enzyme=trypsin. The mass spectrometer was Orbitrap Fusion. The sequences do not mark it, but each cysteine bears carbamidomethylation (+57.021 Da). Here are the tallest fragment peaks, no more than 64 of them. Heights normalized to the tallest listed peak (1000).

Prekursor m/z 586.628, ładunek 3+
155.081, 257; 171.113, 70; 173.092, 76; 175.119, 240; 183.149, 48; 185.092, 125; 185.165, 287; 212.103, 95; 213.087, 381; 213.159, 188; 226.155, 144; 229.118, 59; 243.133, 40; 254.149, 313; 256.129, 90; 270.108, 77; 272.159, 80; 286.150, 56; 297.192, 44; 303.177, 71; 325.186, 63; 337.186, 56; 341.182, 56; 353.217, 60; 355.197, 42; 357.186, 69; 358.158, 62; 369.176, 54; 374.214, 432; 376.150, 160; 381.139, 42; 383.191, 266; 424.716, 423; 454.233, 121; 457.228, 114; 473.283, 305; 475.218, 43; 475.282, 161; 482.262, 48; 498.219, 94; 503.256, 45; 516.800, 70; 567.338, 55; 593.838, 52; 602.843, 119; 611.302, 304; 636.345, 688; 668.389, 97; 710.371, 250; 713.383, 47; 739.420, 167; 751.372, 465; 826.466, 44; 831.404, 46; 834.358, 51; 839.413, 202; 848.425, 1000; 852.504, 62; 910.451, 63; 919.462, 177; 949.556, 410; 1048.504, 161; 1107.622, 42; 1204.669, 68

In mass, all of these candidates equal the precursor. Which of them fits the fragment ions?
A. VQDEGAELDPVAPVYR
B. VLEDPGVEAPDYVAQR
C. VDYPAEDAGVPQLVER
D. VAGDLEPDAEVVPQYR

Option B: VLEDPGVEAPDYVAQR. b and y ions matched: 2 for A, 16 for B, 2 for C and 2 for D.

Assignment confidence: 99%
Fragment annotation: 175.12: y1, 303.18: y2, 374.21: y3, 473.28: y4, 636.35: y5, 751.37: y6, 848.43: y7, 424.72: y7^2, 919.46: y8, 1048.50: y9, 213.16: b2, 457.23: b4, 611.30: b6, 710.37: b7, 839.41: b8, 910.45: b9, 286.15: y2-NH3, 357.19: y3-NH3, 831.40: y7-NH3, 185.17: a2, 155.08: internal PG, 185.09: internal DP-CO, 213.09: internal DP, 229.12: internal VE, 243.13: internal LE, 254.15: internal PGV, 270.11: internal DPG, 358.16: internal LED, 369.18: internal DPGV, 376.15: internal PDY, 383.19: internal PGVE, 475.22: internal PDYV
Probable second peptide in the scan: LGTAVNPGTPLATIHAAR, 3+, precursor 587.33. Ions: 171.11: b2, 272.16: b3, 567.34: y5, 739.42: y7, 852.50: y8, 949.56: y9, 1107.62: y11